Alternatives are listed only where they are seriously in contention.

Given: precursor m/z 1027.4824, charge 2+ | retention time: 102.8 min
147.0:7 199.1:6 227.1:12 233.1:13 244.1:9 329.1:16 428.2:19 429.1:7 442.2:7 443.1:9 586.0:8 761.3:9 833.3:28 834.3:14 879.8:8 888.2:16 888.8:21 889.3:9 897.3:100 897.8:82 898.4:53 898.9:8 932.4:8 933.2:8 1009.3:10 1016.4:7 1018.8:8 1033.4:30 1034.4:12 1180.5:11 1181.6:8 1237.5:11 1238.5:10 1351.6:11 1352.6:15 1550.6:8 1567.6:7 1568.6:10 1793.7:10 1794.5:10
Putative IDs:
1. FLPESENGFTVSC(+57.02)GTPSPK - 99%
Modified residues: carbamidomethylation on C13
Calculated mass: 2052.9463 Da
Explained intensity: 55%
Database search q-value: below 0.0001
Protein's organism: Mus musculus
Assignments:
147.0 → y1+
227.1 → y2-NH3+
233.1 → a2+
244.1 → y2+
428.2 → y4+
429.1 → y4+ isotope
586.0 → y6+
833.3 → y8+
834.3 → y8+ isotope
897.3 → y17++
932.4 → y9+
1016.4 → y10-NH3+
1033.4 → y10+
1034.4 → y10+ isotope
1180.5 → y11+
1181.6 → y11+ isotope
1237.5 → y12+
1238.5 → y12+ isotope
1351.6 → y13+
1550.6 → y15-NH3+
1567.6 → y15+
1793.7 → y17+
1794.5 → y17+ isotope

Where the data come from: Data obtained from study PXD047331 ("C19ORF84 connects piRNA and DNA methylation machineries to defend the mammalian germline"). This one is from Mus musculus. Proteins were proteolysed with trypsin. Precursors were fragmented using HCD; instrument: Orbitrap Fusion Lumos. Expect fragment mass errors of up to 0.5 m/z.